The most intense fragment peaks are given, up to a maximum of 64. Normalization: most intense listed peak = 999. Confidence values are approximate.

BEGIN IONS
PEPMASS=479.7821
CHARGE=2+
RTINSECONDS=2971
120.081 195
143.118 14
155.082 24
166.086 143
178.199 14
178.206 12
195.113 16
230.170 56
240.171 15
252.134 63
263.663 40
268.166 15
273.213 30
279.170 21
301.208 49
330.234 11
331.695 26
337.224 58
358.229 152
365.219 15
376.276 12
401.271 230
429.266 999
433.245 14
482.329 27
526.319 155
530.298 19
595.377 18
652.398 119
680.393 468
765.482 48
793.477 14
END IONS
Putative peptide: [TMT6plex]-AGAPPGLF
Reliability: confident
Modified residues: a TMT 6/10/11-plex tag on the N-terminus | Monoisotopic mass: 957.5487 Da | Precursor mass error: +1.0 ppm | Explained intensity: 92% | Cleavages seen: 6 of 7 | Protein: 4-trimethylaminobutyraldehyde dehydrogenase (Aldh9a1, Q9JLJ2) | Residues: 199-206 | Protein's organism: Mus musculus | Termini: one end was not made by the enzyme | Order taken from the database: P5-G6
Peak identities:
  429.266 b3
  680.393 b6
  401.271 a3
  120.081 imm. F
  526.319 b4
  358.229 b2
  166.086 y1
  652.398 a6
  252.134 internal-PPG
  230.170 cleaved tag
  301.208 b1
  765.482 a7
  273.213 a1
  155.082 internal-PG
  279.170 y2
  530.298 y5
  195.113 internal-PP
  365.219 internal-PPGL
  268.166 internal-PGL
  793.477 b7
  433.245 y4
  330.234 a2

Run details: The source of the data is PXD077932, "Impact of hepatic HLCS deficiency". Sample origin: Mus musculus. The sample: run type: fraction series; material: liver; genotype: Hlcs floxed; time: 24 h fasted; tmt mix: eGFP-injected control and iCre-injected Hlcs liver knockout; fraction: 2. Protein digestion was performed with trypsin. Fragmentation was carried out by HCD, with Orbitrap Fusion Lumos as the instrument.